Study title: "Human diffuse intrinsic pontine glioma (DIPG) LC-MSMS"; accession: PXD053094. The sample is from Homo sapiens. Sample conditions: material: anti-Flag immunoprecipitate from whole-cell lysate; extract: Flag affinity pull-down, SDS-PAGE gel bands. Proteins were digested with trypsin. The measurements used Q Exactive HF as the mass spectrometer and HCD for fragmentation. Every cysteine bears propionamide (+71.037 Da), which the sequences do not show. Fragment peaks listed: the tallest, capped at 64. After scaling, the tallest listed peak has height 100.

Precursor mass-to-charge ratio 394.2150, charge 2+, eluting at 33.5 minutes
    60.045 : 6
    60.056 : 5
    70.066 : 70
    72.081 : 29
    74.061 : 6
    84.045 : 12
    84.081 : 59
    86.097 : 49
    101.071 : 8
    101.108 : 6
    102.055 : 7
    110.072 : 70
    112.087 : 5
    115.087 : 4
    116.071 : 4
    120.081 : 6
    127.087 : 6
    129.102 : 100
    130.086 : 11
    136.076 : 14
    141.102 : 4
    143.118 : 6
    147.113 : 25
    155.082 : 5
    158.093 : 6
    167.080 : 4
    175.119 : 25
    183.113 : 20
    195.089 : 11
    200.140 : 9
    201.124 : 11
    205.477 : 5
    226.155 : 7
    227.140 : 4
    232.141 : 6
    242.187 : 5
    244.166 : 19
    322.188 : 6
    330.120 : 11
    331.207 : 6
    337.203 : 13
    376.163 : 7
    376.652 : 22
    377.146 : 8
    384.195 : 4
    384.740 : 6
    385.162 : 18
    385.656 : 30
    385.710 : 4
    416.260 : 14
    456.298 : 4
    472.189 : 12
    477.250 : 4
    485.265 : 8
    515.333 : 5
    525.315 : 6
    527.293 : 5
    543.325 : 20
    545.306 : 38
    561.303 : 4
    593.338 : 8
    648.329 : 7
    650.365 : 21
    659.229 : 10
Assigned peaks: 175.119 y1 +R; 232.141 y2 +G; 331.207 y3 +V; 593.338 y5 +YV; 650.365 y6 +G; 195.089 b2 +HG; 158.093 y1-NH3; 72.081 immonium V; 110.072 immonium H; 112.087 immonium R-NH3; 136.076 immonium Y
Proposed peptide: HGYVVGR (good)
Modifications: none
Calculated monoisotopic mass: 786.4137 Da
Bonds covered: 5 of 6
Organism: Homo sapiens
Order not fixed by the main ion series: Y3-V4